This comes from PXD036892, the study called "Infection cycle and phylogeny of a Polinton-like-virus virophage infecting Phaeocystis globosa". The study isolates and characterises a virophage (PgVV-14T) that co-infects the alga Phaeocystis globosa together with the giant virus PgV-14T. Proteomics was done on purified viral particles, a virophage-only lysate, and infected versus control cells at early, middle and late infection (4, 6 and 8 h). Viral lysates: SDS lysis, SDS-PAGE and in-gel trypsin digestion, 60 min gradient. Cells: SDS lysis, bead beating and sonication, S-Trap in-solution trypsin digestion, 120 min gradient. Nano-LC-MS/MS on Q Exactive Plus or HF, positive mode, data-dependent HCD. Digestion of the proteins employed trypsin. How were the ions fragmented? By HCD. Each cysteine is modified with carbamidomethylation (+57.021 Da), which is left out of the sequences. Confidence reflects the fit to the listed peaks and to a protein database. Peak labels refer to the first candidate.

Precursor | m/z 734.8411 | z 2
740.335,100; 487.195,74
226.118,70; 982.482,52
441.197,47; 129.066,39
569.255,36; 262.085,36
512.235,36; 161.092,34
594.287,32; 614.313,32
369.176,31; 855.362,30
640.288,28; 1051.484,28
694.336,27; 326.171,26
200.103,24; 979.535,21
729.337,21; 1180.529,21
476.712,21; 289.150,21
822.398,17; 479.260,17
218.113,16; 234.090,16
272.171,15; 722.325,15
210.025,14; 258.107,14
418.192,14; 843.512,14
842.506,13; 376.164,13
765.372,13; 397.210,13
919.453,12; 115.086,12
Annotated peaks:
161.092	y_2
218.113	y_3
289.150	y_4
418.192	y_5
614.313	y_7
729.337	y_8
982.482	y_11
262.085	b_2
487.195	b_4
740.335	b_7
855.362	b_8
1051.484	b_10
1180.529	b_11
200.103	y_3-18
722.325	b_7-18
234.090	a_2
129.066	AG internal
226.118	PQ internal
258.107	EAG internal
326.171	PVE internal
369.176	PGVD internal
397.210	PVEA internal
441.197	DPVE internal
479.260	PQPGV internal
594.287	PQPGVD internal
Call: CTPQPGVDPVEAGAA
Reliability: firm
Other possibilities: none
Mods: only the fixed ones
Molecular formula: C61H97N17O23S
Monoisotopic mass: 1467.6664 Da
Precursor error: +0.9 ppm
Cleavages seen: 8 of 14
Termini: one end was not made by the enzyme
Order not shown by the fragments: C1-T2, P3-Q4, P5-V7, P9-V10